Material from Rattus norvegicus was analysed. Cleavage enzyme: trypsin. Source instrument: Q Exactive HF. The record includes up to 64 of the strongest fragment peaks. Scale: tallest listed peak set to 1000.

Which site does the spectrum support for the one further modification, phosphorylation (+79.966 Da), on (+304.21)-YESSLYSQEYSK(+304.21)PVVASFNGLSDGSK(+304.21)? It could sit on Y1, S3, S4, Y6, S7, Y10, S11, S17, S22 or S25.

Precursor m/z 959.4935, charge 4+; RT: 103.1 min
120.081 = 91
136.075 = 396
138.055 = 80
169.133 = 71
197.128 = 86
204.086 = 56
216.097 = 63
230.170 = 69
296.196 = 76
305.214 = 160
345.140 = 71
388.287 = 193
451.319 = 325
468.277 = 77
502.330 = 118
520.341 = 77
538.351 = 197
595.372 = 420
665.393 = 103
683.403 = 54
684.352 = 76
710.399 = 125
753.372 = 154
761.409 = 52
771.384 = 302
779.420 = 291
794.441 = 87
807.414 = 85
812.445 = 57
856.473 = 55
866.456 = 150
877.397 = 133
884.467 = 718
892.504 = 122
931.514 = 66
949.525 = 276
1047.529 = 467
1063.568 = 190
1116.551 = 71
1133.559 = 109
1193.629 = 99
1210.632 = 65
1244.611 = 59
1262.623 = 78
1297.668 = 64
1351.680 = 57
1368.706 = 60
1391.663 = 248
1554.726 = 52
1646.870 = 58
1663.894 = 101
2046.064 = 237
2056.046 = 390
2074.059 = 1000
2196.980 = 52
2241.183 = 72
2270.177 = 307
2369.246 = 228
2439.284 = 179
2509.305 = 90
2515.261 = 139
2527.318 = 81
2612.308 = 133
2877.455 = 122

Assigned site S22: (+304.21)-YESSLYSQEYSK(+304.21)PVVASFNGLS(+79.97)DGSK(+304.21). There is a fit between y2 at 538.351, y3 at 595.372 and y4 at 710.399 and S22, and none between y2 at 538.351, y3 at 595.372 and y4 at 710.399 and S25. The site that agrees with y5 at 877.397 and b17 at 2527.318 is S22 and not S17. Supporting ion data: b12 at 2074.059, b14 at 2270.177 and b15 at 2369.246. Fit: S22, not S11.

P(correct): 0.90
Explained peaks:
- 120.08: immonium F
- 136.08: immonium Y
- 169.13: internal PV-28
- 197.13: internal PV
- 216.10: internal SQ
- 296.20: internal PVV
- 305.21: intact tag
- 345.14: internal SQE
- 451.32: y1
- 468.28: b1
- 520.34: y2-18
- 538.35: y2
- 595.37: y3
- 665.39: internal YSK(+304.21)-18
- 683.40: internal YSK(+304.21)
- 684.35: b3
- 710.40: y4
- 753.37: b4-18
- 771.38: b4
- 779.42: y5-98
- 812.45: internal EYSK(+304.21)
- 856.47: a5
- 866.46: b5-18
- 877.40: y5
- 884.47: b5
- 892.50: y6-98
- 949.53: y7-98
- 1047.53: b6
- 1063.57: y8-98
- 1116.55: b7-18
- 1210.63: y9-98
- 1244.61: b8-18
- 1262.62: b8
- 1297.67: y10-98
- 1368.71: y11-98
- 1391.66: b9
- 1554.73: b10
- 1663.89: y14-98
- 2046.06: a12
- 2056.05: b12-18
- 2074.06: b12
- 2270.18: b14
- 2369.25: b15
- 2509.31: b17-18
- 2527.32: b17